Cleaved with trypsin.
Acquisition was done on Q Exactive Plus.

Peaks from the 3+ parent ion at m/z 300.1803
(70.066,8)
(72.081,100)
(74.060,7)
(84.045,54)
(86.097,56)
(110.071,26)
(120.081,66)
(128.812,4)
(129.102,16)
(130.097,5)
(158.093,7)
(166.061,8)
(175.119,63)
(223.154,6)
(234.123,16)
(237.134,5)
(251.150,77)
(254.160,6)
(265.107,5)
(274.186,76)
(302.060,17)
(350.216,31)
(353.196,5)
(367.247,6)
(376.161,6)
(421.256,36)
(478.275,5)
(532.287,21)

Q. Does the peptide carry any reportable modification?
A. Nope.

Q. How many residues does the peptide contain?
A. 7 residues.

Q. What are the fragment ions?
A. y1 = 175.119, y2 = 274.186, y3 = 421.256, b2 = 251.150, b3 = 350.216, b4 = 478.275, y1-NH3 = 158.093, y4-NH3 = 532.287, a2 = 223.154, internal HV = 237.134, immonium V = 72.081, immonium Q-NH3 = 84.045, immonium L/I = 86.097, immonium H = 110.071, immonium F = 120.081

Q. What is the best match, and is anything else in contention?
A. LHVQFVR
Confidence in the match: 99%

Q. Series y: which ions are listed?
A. y1, y2 and y3.

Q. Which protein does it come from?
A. V-type proton ATPase subunit a (PBANKA_1223800, A0A509ANL4), residues 104 to 110.

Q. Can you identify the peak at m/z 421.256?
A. m/z 421.256 represents y3, namely the last 3 residues (FVR), charge 1+.